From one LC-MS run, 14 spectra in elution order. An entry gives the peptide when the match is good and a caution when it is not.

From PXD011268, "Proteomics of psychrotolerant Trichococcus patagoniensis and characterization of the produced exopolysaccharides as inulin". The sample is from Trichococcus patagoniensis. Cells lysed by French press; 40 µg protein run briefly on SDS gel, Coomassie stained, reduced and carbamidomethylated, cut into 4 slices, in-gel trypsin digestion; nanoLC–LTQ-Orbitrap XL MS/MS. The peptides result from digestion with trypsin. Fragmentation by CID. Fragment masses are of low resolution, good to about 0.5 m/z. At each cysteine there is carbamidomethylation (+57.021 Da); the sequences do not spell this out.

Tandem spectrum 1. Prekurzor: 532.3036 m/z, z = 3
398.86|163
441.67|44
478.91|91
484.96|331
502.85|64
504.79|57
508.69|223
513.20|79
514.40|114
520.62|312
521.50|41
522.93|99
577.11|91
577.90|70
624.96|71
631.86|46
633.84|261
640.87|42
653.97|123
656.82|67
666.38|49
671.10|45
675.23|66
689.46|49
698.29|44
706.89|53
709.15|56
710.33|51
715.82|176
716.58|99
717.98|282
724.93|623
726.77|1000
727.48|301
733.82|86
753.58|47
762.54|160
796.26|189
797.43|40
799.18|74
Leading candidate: AAGELKTKPTQHSVK (prob. 0.99)
Peak annotations:
398.86: y7++
484.96: y13+++
508.69: y14+++
631.86: b12++
633.84: y11++
717.98: y13-H2O++
724.93: b14++
726.77: y13++
762.54: y14++
796.26: y7
797.43: y7 isotope

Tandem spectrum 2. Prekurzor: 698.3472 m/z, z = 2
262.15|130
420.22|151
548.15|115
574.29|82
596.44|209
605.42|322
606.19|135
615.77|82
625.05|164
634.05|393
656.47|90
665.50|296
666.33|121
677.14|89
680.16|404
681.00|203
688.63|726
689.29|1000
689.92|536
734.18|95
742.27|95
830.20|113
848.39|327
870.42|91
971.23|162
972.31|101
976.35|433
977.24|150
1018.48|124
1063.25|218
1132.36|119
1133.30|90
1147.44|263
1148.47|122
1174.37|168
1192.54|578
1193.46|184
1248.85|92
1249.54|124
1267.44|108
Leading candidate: ETFRQSVQSEGK (prob. 0.99)
Peak annotations:
420.22: y4
548.15: y5
574.29: y10-H2O++
634.05: y11++
689.29: prec-H2O++
848.39: b7
976.35: b8
977.24: b8 isotope
1018.48: y9
1192.54: b10
1193.46: b10 isotope
1249.54: b11

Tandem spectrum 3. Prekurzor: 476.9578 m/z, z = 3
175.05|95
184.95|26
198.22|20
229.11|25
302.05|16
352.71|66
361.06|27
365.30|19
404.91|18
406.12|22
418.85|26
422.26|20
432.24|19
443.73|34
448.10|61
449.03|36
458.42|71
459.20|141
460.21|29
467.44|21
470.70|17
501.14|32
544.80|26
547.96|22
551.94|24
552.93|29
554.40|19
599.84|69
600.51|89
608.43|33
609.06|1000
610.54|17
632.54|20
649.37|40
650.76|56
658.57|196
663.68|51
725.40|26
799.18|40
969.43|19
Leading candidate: IVNIREASKITGK (prob. 0.90)
Peak annotations:
352.71: y7++
422.26: b4-H2O
551.94: y10++
609.06: y11++
658.57: y12++
725.40: b6

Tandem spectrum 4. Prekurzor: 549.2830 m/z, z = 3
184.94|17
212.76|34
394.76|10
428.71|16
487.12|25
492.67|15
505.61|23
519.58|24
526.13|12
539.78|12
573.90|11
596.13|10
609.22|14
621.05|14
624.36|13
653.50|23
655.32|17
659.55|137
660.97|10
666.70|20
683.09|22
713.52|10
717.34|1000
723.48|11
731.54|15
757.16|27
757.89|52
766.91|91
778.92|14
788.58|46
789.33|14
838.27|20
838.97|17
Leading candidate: IVTDEDVENNLKEK (prob. 0.90)
Peak annotations:
487.12: y8++
666.70: y11++
717.34: y12++
757.89: y13-H2O++
766.91: y13++

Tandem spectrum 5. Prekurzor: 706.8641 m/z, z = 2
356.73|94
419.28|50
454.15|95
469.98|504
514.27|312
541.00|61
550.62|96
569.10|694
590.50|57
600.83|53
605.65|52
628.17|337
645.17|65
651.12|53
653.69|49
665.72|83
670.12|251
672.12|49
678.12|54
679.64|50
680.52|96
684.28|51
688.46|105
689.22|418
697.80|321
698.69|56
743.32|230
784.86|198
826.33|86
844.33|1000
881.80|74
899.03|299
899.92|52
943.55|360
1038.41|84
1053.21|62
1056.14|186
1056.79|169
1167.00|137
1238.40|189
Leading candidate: DAGLLVTDNPGNAR (prob. 0.99)
Peak annotations:
356.73: b4
469.98: b5
514.27: y5
541.00: a6
569.10: b6
628.17: y6
670.12: b7
697.80: prec-H2O++
743.32: y7
826.33: y8-H2O
844.33: y8
899.03: b9
899.92: b9 isotope
943.55: y9
1038.41: y10-H2O
1053.21: b11
1056.14: y10
1238.40: b13

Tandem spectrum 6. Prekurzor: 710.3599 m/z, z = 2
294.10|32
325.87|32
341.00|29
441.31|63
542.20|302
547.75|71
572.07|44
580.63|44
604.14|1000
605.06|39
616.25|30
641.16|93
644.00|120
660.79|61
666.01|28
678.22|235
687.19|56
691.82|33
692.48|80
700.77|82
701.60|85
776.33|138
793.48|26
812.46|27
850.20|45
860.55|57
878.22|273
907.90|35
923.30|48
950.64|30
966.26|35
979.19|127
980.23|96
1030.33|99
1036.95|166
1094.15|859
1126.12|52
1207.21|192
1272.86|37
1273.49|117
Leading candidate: VLIGGGM(+15.99)AYTFM(+15.99)K (prob. 0.99)
Peak annotations:
294.10: y2
325.87: b3
542.20: y4
547.75: y10++
604.14: y11++
616.25: a7
644.00: b7
660.79: y12++
776.33: y6
850.20: a9
878.22: b9
923.30: y7
979.19: b10
1036.95: y9
1094.15: y10
1207.21: y11
1273.49: b12

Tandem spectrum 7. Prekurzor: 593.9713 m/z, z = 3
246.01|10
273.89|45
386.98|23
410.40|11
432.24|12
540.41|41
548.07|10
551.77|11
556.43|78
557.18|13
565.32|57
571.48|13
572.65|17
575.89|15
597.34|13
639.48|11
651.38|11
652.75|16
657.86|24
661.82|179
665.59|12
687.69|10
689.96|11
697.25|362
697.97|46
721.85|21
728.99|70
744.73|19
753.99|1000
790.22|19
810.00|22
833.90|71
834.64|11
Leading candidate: ICLAEPEM(+15.99)FRTQLR (prob. 0.90)
Peak annotations:
556.43: y13+++
661.82: y10++
697.25: y11++
753.99: y12++
833.90: y13++

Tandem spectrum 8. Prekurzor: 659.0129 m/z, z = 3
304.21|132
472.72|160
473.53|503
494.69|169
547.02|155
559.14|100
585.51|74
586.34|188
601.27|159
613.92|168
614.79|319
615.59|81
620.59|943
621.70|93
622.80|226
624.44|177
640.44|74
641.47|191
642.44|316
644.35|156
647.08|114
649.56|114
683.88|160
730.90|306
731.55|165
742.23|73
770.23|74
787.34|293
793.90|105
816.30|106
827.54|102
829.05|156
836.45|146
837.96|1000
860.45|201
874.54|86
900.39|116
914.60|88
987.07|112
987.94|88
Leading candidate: DGKTIETLEKEAINEER (prob. 0.99)
Peak annotations:
304.21: y2
494.69: y8++ or b9++
547.02: y4
559.14: y14+++ or y9++
601.27: b16+++
613.92: b11-H2O++
620.59: y16+++
622.80: b11++
644.35: b6
649.56: b12-H2O++
730.90: y12++
787.34: y13++
827.54: b15-H2O++
829.05: y14-H2O++
836.45: b15++
837.96: y14++
860.45: y7

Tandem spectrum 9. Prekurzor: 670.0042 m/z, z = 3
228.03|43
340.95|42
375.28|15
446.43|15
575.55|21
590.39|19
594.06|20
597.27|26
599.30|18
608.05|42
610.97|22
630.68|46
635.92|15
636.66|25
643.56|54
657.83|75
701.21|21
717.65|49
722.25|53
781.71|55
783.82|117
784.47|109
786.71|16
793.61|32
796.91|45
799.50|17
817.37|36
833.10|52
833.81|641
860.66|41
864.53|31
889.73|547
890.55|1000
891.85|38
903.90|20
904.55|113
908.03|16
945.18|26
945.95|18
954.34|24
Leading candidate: AESQSAVDEKVAAFEASIR (prob. 0.90)
Peak annotations:
575.55: y5
610.97: y11++
717.65: b14++
722.25: y6
793.61: y7
796.91: y15++
817.37: b16++
864.53: y8
904.55: y17++

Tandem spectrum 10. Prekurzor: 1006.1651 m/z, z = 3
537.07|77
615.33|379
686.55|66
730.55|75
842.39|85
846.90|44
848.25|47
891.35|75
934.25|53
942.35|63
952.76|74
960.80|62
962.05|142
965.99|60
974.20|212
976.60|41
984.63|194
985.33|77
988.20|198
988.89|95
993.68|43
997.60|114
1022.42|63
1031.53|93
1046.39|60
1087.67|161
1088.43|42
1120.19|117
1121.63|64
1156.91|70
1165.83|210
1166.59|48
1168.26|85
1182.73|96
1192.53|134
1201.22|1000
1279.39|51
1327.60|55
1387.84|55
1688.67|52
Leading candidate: DVLVTPDTKTDEQGNDYGLIGVAPPMDR (prob. 0.60)
Peak annotations:
615.33: y5
686.55: y6
842.39: y8
962.05: y27-H2O+++
974.20: y18++
1022.42: b19-H2O++
1031.53: b19++
1165.83: b22++
1192.53: b23-H2O++
1201.22: b23++

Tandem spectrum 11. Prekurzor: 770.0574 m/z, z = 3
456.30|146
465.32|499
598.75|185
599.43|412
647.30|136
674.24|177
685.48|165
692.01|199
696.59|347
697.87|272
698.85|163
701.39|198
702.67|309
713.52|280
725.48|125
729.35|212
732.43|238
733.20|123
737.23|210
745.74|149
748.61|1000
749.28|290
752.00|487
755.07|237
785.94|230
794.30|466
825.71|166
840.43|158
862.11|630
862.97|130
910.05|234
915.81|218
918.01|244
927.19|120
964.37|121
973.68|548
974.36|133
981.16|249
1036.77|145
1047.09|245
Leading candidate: AMPGVAFTDPELATIGFTAAEAK (prob. 0.60)
Peak annotations:
456.30: b5
674.24: b7
737.23: y7
794.30: y8
927.19: y18++

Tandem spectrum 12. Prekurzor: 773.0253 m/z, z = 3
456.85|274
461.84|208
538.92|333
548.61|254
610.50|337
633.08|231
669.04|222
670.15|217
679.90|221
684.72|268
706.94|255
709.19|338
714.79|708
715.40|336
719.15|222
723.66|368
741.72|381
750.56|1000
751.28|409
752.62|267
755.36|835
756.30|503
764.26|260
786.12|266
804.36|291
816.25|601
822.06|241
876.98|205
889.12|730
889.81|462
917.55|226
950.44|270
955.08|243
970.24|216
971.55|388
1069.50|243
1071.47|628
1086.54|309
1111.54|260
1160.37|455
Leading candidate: M(+15.99)VEEGQQAEAAWTALFNDYK (prob. 0.90)
Peak annotations:
538.92: y4
714.79: y12++
750.56: y13++
816.25: b15++
889.12: b8
889.81: b16++
971.55: y17++ or y8
1160.37: b11

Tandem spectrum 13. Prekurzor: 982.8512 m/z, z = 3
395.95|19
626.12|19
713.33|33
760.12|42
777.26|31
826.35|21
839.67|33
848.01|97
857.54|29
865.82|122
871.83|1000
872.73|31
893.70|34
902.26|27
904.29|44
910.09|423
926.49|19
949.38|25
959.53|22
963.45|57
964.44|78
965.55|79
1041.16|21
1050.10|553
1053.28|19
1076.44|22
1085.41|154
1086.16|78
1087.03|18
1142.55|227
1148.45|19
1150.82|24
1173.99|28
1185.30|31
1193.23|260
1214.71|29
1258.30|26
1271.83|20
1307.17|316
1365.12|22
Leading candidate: AFDPMTNAPSEVSAAQLKELSLKIASLD (prob. 0.90)
Peak annotations:
777.26: b7
839.67: y24+++
848.01: b24+++ or b8
871.83: y25+++ or b25+++
893.70: y17++
910.09: y26+++
959.53: y9
1041.16: y20-H2O++
1050.10: y20++
1085.41: y21++ or b21-H2O++
1193.23: y23++
1271.83: b24++
1307.17: y25++ or b25++

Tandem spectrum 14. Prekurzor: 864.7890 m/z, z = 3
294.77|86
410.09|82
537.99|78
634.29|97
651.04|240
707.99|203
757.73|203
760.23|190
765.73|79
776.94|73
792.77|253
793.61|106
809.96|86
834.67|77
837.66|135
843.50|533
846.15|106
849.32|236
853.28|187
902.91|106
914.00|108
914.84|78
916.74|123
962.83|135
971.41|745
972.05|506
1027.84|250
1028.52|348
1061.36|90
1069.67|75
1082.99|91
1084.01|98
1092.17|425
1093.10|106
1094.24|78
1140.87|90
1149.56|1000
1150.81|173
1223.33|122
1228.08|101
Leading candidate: M(+15.99)FDQIDELAVNAVRTLSIDAVQK (prob. 0.99)
Peak annotations:
410.09: b3
537.99: b4
634.29: b5-NH3
651.04: y12++
707.99: y13++
757.73: y14++
760.23: y7
792.77: y15++
809.96: b14++
849.32: y16++
914.00: y17++
971.41: y18++
1028.52: y19++
1061.36: b9-H2O
1092.17: y20++
1149.56: y21++
1150.81: b21-H2O++
1223.33: y22++